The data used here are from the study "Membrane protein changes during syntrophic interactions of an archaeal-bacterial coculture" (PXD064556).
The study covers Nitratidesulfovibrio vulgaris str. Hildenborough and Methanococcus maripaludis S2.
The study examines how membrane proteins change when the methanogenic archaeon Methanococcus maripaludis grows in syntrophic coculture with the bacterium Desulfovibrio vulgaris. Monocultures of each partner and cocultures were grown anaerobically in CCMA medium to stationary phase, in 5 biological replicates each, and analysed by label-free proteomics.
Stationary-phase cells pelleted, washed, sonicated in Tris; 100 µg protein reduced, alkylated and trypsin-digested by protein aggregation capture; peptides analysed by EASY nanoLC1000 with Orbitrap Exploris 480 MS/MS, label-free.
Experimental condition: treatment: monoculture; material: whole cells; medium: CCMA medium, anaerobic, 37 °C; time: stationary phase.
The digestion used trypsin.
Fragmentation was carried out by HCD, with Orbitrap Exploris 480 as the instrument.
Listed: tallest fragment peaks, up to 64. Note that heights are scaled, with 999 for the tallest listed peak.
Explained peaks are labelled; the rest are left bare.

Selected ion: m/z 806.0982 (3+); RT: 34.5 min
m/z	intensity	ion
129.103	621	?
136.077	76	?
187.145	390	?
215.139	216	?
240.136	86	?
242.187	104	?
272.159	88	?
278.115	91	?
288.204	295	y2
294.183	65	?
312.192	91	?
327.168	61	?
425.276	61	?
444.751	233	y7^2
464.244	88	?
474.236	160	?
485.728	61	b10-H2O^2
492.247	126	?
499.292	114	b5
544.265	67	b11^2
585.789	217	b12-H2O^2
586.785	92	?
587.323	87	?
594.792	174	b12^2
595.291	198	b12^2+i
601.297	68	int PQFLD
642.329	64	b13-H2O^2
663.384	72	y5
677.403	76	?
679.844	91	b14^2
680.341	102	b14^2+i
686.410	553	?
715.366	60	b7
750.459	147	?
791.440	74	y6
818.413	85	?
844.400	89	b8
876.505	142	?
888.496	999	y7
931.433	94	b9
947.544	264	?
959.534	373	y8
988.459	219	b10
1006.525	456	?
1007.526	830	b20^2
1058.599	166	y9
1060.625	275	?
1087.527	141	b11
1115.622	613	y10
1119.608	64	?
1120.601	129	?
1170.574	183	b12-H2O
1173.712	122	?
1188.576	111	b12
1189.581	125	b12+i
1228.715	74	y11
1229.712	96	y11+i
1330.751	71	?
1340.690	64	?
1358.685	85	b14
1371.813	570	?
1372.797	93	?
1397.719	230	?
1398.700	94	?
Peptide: AAEKVSEESGVTIGVAPQFLDLR 0.99
Molecular formula: C106H174N28O36
Calculated monoisotopic mass: 2415.2646 Da
Mass error: +3.4 ppm
Intensity explained: 51%
Bonds covered: 15 of 22
Protein: Triosephosphate isomerase (tpiA, A0A8T3W5J6)
Location: 26-48
Species: Methanococcus maripaludis
Stretches of unproven order: A1-V5, S6-E7, F19-L20, L22-R23
Apparently also in the isolation window: TLGGYIPTNETFKGL (2+), giving b2 = 215.14 | b3 = 272.16 | b5 = 492.25 | y9 = 1006.53 | y10 = 1119.61